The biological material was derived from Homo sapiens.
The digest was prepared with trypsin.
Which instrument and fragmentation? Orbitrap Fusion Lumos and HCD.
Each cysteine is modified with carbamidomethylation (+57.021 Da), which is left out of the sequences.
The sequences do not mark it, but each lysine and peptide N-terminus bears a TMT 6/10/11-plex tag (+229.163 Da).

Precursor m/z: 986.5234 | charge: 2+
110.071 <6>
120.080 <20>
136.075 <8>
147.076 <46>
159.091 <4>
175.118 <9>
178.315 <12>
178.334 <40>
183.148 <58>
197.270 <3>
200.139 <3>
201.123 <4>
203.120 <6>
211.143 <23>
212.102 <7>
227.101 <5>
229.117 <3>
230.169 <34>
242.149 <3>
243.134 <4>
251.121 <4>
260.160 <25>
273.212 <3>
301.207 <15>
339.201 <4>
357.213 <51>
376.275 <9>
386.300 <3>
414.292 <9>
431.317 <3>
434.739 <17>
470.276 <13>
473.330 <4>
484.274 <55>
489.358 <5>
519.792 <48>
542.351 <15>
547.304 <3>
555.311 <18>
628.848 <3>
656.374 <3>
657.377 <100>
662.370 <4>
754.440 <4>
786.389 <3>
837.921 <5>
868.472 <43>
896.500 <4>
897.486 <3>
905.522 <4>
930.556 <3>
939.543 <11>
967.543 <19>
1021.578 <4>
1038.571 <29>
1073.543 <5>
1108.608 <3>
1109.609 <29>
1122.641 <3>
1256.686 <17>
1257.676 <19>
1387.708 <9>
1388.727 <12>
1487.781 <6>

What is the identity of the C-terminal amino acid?
Glutamine, i.e. Q.

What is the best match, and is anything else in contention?
1) ALQDPNVAAFMVEPIQ (confidence 99%)

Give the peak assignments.
- y1+, 147.08
- y2+, 260.16
- y3+, 357.21
- b1+, 301.21
- b2+, 414.29
- b3+, 542.35
- b4+, 657.38
- b5+, 754.44
- b6+, 868.47
- b7+, 967.54
- b8+, 1038.57
- b9+, 1109.61
- b10+, 1256.69
- b11+, 1387.71
- y2-H2O+, 242.15
- y2-NH3+, 243.13
- y3-H2O+, 339.20
- a1+, 273.21
- a2+, 386.30
- a7+, 939.54
- internal-PI-CO, 183.15
- internal-VE-CO, 201.12
- internal-PI, 211.14
- internal-PN, 212.10
- internal-EP, 227.10
- internal-VE, 229.12
- F immonium, 120.08
- whole tag, 230.17

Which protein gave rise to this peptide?
Ornithine aminotransferase, mitochondrial (OAT, P04181), residues 218 to 233.

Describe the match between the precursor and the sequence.
The computed m/z is 986.5242; the error is therefore -0.8 ppm.